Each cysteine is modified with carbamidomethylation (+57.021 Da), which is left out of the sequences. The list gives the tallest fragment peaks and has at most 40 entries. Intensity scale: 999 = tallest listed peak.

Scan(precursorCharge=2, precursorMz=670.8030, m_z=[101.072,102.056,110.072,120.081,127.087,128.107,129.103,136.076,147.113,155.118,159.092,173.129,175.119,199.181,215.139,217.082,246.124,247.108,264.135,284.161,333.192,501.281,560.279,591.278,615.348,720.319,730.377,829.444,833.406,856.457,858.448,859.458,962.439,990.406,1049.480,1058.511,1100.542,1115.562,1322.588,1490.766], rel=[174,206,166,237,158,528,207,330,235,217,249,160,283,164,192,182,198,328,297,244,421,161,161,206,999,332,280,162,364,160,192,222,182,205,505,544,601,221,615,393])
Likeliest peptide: QYSELEEEWK (confidence 99%)
Chemical formula: C60H85N13O22
Calculated monoisotopic mass: 1339.5932 Da
Intensity explained: 33%
Cleavages seen: 7 of 9
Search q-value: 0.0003
Source protein: Chaperone protein ClpB (clpB, A0A7H8UE04)
Location: 454-463
Protein's organism: Enterobacter cloacae
Measured neutral mass: 1339.591 Da
Order taken from the database: Q1-Y2
Peak assignments: a1 (101.072); imm E (102.056); y1-H2O (129.103); imm Y (136.076); y1 (147.113); imm W (159.092); a2 (264.135); y2 (333.192); y4 (591.278); y5 (720.319); y6 (833.406); y7 (962.439); b8-H2O (990.406); y8 (1049.480)

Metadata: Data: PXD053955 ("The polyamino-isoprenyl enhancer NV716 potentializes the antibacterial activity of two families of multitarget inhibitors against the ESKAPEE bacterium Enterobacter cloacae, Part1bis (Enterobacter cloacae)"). The biological material was derived from Enterobacter cloacae. Cells treated overnight with probe plus NV716 were bead-lysed, clicked to desthiobiotin-PEG3-azide and enriched on streptavidin. Proteins ran briefly into a NuPAGE gel and were trypsin digested. LC-MS/MS ran on a Q Exactive Plus with HCD, label-free quantification. Sample conditions: strain: ATCC 23355; material: cell lysate; extract: streptavidin enrichment of click-labelled proteins. Digestion was done with trypsin. Instrument: Q Exactive Plus. Fragment peaks have been charge-reduced to 1+ wherever their charge could be determined.